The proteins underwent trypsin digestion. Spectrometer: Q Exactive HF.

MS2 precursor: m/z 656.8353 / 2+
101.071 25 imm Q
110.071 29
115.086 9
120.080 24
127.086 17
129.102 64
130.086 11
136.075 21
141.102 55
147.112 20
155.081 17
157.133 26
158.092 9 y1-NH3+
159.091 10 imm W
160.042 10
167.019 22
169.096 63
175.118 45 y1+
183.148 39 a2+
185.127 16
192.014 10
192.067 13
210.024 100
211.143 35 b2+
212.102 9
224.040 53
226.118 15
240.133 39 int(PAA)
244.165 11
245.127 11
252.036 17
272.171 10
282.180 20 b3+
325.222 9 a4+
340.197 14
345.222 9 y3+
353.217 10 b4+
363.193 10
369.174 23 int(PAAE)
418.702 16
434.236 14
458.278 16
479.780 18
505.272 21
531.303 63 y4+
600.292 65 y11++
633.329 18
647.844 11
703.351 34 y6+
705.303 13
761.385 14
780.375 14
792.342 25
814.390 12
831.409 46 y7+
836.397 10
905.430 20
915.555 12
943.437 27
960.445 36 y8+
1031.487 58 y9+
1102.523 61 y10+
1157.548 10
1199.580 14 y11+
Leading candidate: LPAAEQGDWGLR
Probability correct: 99%
Other contenders: n/a
Formula: C58H89N17O18
Calculated monoisotopic mass: 1311.6571 Da
Matched intensity: 41%
Cleavages seen: 9 of 11
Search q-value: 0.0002
Looks chimeric with: EDKPTSSKPGAPFITSTLQQAASTR/4 at m/z 655.34, with y4+ 434.24, y5+ 505.27, y6+ 633.33, y7+ 761.39